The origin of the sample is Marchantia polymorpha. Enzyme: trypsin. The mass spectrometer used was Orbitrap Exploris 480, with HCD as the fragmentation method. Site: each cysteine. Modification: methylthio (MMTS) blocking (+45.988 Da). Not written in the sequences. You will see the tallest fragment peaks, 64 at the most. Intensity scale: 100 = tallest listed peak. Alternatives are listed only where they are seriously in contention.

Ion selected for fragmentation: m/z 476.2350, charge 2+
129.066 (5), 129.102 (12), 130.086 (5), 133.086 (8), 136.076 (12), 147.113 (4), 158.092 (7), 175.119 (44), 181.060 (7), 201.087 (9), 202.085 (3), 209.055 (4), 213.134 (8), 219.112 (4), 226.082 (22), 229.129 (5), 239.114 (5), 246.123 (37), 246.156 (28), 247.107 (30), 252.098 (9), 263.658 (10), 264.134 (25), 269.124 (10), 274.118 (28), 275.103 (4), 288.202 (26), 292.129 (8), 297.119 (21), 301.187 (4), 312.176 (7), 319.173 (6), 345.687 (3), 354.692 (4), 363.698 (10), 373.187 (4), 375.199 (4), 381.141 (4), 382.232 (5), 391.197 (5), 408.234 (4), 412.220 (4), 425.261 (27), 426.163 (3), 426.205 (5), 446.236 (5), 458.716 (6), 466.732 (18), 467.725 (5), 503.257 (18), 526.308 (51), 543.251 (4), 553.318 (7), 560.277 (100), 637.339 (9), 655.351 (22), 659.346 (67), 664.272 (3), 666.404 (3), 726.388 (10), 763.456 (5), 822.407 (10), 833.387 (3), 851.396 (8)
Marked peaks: 158.092 = y1-NH3 | 175.119 = y1 | 209.055 = b2-NH3 | 226.082 = b2 | 263.658 = y4²⁺ | 269.124 = a3 | 288.202 = y2 | 297.119 = b3 | 319.173 = y5-H2O²⁺ | 354.692 = y6-H2O²⁺ | 363.698 = y6²⁺ | 408.234 = y3-NH3 | 425.261 = y3 | 426.163 = b4 | 467.725 = precursor-NH3²⁺ | 526.308 = y4 | 637.339 = y5-H2O | 655.351 = y5 | 664.272 = b6 | 726.388 = y6
Peptide matches:
1. [Gln->pyro-Glu]-QNAETHIR: secure, 99%
PTMs: cyclisation to pyroglutamate on the N-terminus
Theoretical neutral mass: 950.4570 Da
Mass error: -1.6 ppm
Explained intensity: 35%
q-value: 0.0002
Precursor neutral mass: 950.455 Da
Order not shown by the fragments: Q1-N2